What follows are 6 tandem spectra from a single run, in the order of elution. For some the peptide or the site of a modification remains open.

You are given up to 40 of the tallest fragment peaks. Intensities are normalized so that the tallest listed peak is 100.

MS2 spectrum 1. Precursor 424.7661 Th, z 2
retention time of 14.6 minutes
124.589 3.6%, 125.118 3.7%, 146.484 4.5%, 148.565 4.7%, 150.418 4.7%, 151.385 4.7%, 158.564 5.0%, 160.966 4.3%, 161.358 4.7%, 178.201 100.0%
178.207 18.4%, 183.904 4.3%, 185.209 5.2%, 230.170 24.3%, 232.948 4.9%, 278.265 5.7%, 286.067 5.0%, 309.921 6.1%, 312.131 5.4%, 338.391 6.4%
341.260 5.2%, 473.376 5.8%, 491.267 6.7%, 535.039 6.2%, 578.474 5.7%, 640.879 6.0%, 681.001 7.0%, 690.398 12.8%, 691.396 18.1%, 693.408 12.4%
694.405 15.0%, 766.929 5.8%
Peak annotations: -
Rank 1: none found

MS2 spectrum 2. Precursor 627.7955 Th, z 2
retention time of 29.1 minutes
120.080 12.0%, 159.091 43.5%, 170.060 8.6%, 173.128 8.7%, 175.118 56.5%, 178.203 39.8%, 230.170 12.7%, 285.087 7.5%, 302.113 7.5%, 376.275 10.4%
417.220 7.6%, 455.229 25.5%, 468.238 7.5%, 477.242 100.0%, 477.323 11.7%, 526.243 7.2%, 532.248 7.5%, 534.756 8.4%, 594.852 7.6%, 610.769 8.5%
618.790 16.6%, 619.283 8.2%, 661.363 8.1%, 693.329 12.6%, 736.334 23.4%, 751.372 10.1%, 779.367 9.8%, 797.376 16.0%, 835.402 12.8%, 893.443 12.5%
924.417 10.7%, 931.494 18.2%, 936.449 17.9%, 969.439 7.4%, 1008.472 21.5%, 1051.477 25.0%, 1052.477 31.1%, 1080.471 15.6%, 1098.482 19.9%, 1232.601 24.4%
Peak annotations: -
Rank 1: unidentified

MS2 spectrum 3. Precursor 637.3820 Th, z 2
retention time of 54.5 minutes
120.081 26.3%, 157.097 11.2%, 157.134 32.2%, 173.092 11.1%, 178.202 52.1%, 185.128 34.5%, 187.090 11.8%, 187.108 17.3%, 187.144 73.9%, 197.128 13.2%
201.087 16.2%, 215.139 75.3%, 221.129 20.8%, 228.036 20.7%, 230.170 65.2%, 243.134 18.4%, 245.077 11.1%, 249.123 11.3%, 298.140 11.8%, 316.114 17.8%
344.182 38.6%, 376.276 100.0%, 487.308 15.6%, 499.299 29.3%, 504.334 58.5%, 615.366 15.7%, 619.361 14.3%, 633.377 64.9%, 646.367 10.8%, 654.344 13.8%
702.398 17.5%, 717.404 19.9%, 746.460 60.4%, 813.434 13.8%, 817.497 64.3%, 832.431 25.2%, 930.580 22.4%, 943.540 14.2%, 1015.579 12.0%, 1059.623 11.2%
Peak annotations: -
Rank 1: no reliable match

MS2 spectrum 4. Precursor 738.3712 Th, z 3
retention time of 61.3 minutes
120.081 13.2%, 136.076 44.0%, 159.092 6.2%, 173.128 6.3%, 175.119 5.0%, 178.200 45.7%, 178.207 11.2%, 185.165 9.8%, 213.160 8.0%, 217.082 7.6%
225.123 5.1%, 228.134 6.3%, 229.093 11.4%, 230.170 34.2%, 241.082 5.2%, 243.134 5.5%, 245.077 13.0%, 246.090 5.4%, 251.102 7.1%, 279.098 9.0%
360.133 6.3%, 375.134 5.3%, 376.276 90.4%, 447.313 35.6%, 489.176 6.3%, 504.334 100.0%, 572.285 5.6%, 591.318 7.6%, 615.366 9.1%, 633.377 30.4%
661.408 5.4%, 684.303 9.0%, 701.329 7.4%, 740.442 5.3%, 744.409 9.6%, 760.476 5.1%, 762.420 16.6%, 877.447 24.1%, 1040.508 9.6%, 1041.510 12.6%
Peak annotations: -
Rank 1: no peptide assigned

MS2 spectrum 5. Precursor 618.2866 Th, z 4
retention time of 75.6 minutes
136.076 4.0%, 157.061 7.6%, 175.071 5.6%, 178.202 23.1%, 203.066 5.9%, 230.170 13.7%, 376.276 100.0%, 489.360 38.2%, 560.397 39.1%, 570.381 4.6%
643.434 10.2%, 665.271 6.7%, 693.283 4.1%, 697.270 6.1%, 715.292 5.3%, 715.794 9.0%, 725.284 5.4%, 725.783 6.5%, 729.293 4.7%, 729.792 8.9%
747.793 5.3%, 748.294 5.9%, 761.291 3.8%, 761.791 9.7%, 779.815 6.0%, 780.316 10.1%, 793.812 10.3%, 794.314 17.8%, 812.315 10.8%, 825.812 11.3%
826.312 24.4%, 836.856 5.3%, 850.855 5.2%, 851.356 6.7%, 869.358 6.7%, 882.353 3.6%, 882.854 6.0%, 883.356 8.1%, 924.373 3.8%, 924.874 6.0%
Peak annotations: -
Rank 1: none found

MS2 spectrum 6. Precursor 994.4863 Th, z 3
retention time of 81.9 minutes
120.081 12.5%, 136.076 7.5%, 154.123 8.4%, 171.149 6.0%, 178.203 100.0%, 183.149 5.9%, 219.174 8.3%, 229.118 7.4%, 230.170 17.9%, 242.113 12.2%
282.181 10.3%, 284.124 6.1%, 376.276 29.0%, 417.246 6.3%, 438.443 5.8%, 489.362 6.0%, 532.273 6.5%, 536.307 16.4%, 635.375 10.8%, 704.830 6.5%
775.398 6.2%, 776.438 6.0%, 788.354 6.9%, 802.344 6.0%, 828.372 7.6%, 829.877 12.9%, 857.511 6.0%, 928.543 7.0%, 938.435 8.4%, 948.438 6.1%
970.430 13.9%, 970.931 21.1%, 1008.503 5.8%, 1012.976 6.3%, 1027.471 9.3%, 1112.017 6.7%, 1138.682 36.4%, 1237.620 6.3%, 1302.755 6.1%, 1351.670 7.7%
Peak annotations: 417.246: y_3+ +ELR, 532.273: y_4+ +D, 857.511: y_7+ +VLI, 928.543: y_8+ +A, 1138.682: y_10+ +PI, 242.113: b_3+ +[Acetyl]-AGA, 136.076: immonium Y
Rank 1: [Acetyl]-AGAAGPGSGPGAAGGDGDDSLYPIAVLIDELR
Probability: 0.60
Other candidates: none in contention

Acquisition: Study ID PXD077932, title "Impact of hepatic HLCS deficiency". The biological material was derived from Mus musculus. Sample details: run type: fraction series; material: liver; genotype: Hlcs floxed; time: 24 h fasted; tmt mix: eGFP-injected control and iCre-injected Hlcs liver knockout; fraction: 18. Protein digestion was performed with trypsin. Tandem mass spectra were obtained on Orbitrap Fusion Lumos by means of HCD fragmentation.